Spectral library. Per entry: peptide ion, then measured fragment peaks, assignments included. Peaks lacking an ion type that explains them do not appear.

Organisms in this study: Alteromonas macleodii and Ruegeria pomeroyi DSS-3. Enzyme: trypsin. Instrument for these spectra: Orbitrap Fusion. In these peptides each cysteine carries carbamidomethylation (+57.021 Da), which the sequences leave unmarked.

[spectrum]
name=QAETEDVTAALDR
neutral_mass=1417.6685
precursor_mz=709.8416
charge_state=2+
Peak: 155.081, Intensity: 32 [internal TA-H2O]
Peak: 158.092, Intensity: 4 [y1-NH3+]
Peak: 172.108, Intensity: 30 [a2+]
Peak: 173.092, Intensity: 4 [internal TA]
Peak: 173.128, Intensity: 4 [internal VT-CO]
Peak: 175.119, Intensity: 68 [y1+]
Peak: 182.092, Intensity: 42 [b2-H2O+]
Peak: 183.076, Intensity: 25 [b2-NH3+]
Peak: 200.103, Intensity: 33 [b2+]
Peak: 201.088, Intensity: 4 [internal AE]
Peak: 201.123, Intensity: 6 [internal VT]
Peak: 203.103, Intensity: 10 [internal ET-CO]
Peak: 213.087, Intensity: 28 [internal ET-H2O]
Peak: 231.097, Intensity: 21 [internal ET]
Peak: 244.129, Intensity: 4 [internal TAA]
Peak: 245.077, Intensity: 7 [internal ED]
Peak: 273.119, Intensity: 8 [y2-NH3+]
Peak: 290.146, Intensity: 13 [y2+]
Peak: 311.135, Intensity: 23 [b3-H2O+]
Peak: 312.117, Intensity: 25 [b3-NH3+]
Peak: 328.114, Intensity: 4 [internal TED-H2O]
Peak: 329.146, Intensity: 24 [b3+]
Peak: 346.124, Intensity: 24 [internal TED]
Peak: 386.205, Intensity: 5 [y3-NH3+]
Peak: 403.230, Intensity: 17 [y3+]
Peak: 412.182, Intensity: 8 [b4-H2O+]
Peak: 413.166, Intensity: 27 [b4-NH3+]
Peak: 457.236, Intensity: 4 [y4-NH3+]
Peak: 474.267, Intensity: 32 [y4+]
Peak: 541.224, Intensity: 7 [b5-H2O+]
Peak: 542.210, Intensity: 6 [b5-NH3+]
Peak: 545.304, Intensity: 41 [y5+]
Peak: 646.351, Intensity: 100 [y6+]
Peak: 656.251, Intensity: 15 [b6-H2O+]
Peak: 700.835, Intensity: 75 [prec-H2O++]
Peak: 745.419, Intensity: 67 [y7+]
Peak: 860.447, Intensity: 93 [y8+]
Peak: 971.478, Intensity: 9 [y9-H2O+]
Peak: 989.489, Intensity: 53 [y9+]
Peak: 1090.536, Intensity: 66 [y10+]
Peak: 1201.565, Intensity: 14 [y11-H2O+]
Peak: 1219.578, Intensity: 60 [y11+]
Peak: 1290.616, Intensity: 15 [y12+]
Confidence in the match: secure

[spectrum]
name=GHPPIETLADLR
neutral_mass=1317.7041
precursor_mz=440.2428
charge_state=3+
Peak: 158.092, Intensity: 10 [y1-NH3+]
Peak: 167.093, Intensity: 7 [a2+]
Peak: 175.119, Intensity: 39 [y1+]
Peak: 195.088, Intensity: 17 [b2+]
Peak: 271.176, Intensity: 7 [y2-NH3+]
Peak: 274.129, Intensity: 6 [b3-H2O+]
Peak: 288.203, Intensity: 100 [y2+]
Peak: 292.140, Intensity: 5 [b3+]
Peak: 308.196, Intensity: 14 [internal PPI]
Peak: 389.193, Intensity: 7 [b4+]
Peak: 403.229, Intensity: 11 [y3+]
Peak: 437.239, Intensity: 16 [internal PPIE]
Peak: 474.267, Intensity: 32 [y4+]
Peak: 502.275, Intensity: 11 [b5+]
Peak: 587.351, Intensity: 13 [y5+]
Peak: 631.317, Intensity: 6 [b6+]
Peak: 688.399, Intensity: 11 [y6+]
Peak: 714.352, Intensity: 8 [b7-H2O+]
Confidence in the match: secure

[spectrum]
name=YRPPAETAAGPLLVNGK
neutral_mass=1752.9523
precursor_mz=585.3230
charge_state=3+
Peak: 204.134, Intensity: 33 [y2+]
Peak: 268.165, Intensity: 29 [internal GPL]
Peak: 301.150, Intensity: 27 [y3-NH3+]
Peak: 303.145, Intensity: 57 [b2-NH3+]
Peak: 318.177, Intensity: 100 [y3+]
Peak: 320.171, Intensity: 48 [b2+]
Peak: 324.228, Intensity: 27 [internal PLL]
Peak: 370.736, Intensity: 74 [y7++]
Peak: 399.199, Intensity: 55 [b7-H2O++]
Peak: 408.206, Intensity: 30 [b7++]
Peak: 417.246, Intensity: 84 [y4+]
Peak: 434.719, Intensity: 38 [b8-H2O++]
Peak: 443.723, Intensity: 30 [b8++]
Peak: 479.241, Intensity: 27 [b9++]
Peak: 530.329, Intensity: 100 [y5+]
Peak: 643.412, Intensity: 53 [y6+]
Peak: 686.363, Intensity: 21 [a6+]
Peak: 714.356, Intensity: 86 [b6+]
Peak: 740.467, Intensity: 84 [y7+]
Peak: 797.489, Intensity: 71 [y8+]
Peak: 815.403, Intensity: 58 [b7+]
Peak: 858.449, Intensity: 29 [a8+]
Peak: 886.439, Intensity: 51 [b8+]
Peak: 929.482, Intensity: 31 [a9+]
Peak: 957.475, Intensity: 29 [b9+]
Peak: 986.501, Intensity: 22 [a10+]
Peak: 1014.498, Intensity: 53 [b10+]
Confidence in the match: secure

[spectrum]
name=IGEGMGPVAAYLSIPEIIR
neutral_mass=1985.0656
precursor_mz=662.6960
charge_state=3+
Peak: 155.081, Intensity: 1 [internal GP]
Peak: 169.133, Intensity: 3 [internal PV-CO]
Peak: 171.112, Intensity: 3 [b2+]
Peak: 173.128, Intensity: 4 [internal LS-CO]
Peak: 175.119, Intensity: 11 [y1+]
Peak: 183.112, Intensity: 2 [internal LS-H2O]
Peak: 187.071, Intensity: 2 [internal GE]
Peak: 197.128, Intensity: 2 [internal PV]
Peak: 199.107, Intensity: 4 [internal PE-CO]
Peak: 201.123, Intensity: 3 [internal LS]
Peak: 207.112, Intensity: 2 [internal AY-CO]
Peak: 227.102, Intensity: 10 [internal PE]
Peak: 235.107, Intensity: 2 [internal AY]
Peak: 244.092, Intensity: 2 [internal GEG]
Peak: 254.149, Intensity: 2 [internal GPV]
Peak: 268.165, Intensity: 2 [internal PVA]
Peak: 271.176, Intensity: 3 [y2-NH3+]
Peak: 288.202, Intensity: 2 [y2+]
Peak: 300.157, Intensity: 1 [b3+]
Peak: 306.144, Intensity: 1 [internal AAY]
Peak: 314.194, Intensity: 19 [y5++]
Peak: 325.186, Intensity: 2 [internal GPVA]
Peak: 339.202, Intensity: 2 [internal PVAA]
Peak: 340.186, Intensity: 9 [internal IPE]
Peak: 384.263, Intensity: 2 [y3-NH3+]
Peak: 401.286, Intensity: 12 [y3+]
Peak: 453.273, Intensity: 2 [internal IPEI]
Peak: 527.222, Intensity: 2 [b6-H2O+]
Peak: 530.329, Intensity: 7 [y4+]
Peak: 545.238, Intensity: 2 [b6+]
Peak: 610.355, Intensity: 6 [y5-NH3+]
Peak: 627.381, Intensity: 100 [y5+]
Peak: 740.465, Intensity: 10 [y6+]
Peak: 741.359, Intensity: 6 [b8+]
Peak: 794.384, Intensity: 3 [b9-H2O+]
Peak: 812.396, Intensity: 7 [b9+]
Peak: 827.497, Intensity: 42 [y7+]
Peak: 855.442, Intensity: 2 [a10+]
Peak: 865.421, Intensity: 6 [b10-H2O+]
Peak: 883.433, Intensity: 17 [b10+]
Peak: 940.582, Intensity: 13 [y8+]
Peak: 1028.484, Intensity: 3 [b11-H2O+]
Peak: 1046.496, Intensity: 8 [b11+]
Peak: 1103.646, Intensity: 6 [y9+]
Peak: 1174.680, Intensity: 3 [y10+]
Peak: 1228.598, Intensity: 4 [b13-H2O+]
Peak: 1245.723, Intensity: 1 [y11+]
Confidence in the match: secure